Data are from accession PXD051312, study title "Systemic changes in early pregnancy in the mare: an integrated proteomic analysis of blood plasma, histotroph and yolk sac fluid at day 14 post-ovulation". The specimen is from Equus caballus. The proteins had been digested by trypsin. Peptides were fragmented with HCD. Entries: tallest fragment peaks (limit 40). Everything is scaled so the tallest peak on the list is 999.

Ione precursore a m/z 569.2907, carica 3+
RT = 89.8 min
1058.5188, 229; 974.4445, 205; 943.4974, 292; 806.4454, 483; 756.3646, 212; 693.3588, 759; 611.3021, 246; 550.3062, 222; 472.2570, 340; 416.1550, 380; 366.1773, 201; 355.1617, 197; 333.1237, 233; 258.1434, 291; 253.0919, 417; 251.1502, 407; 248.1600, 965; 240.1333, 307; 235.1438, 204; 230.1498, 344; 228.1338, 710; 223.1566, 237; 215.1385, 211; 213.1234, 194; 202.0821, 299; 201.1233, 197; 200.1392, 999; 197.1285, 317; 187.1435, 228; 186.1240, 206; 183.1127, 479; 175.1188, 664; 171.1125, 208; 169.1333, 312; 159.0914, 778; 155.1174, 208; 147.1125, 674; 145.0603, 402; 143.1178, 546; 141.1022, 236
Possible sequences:
- SGLNLYDHLSNMLTK (almost certain, 99%)
Modified residues: none
Chemical formula: C74H120N20O24S
Theoretical neutral mass: 1704.8505 Da
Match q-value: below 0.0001
Protein: Radial spoke head component 4A (RSPH4A, F6Q808)
Location: 222-236
Organism: Equus caballus
Measured neutral mass: 1704.850 Da
Order taken from the database: S1-G2, N4-L5, S10-L13
Ion assignments: 147.1125 y1, 248.1600 y2, 693.3588 y6, 806.4454 y7, 943.4974 y8, 472.2570 y8++, 1058.5188 y9, 611.3021 y10++, 145.0603 b2, 258.1434 b3, 240.1333 b3-H2O, 355.1617 b4-NH3, 230.1498 a3, 333.1237 int SNM, 366.1773 int DHL, 416.1550 int YDH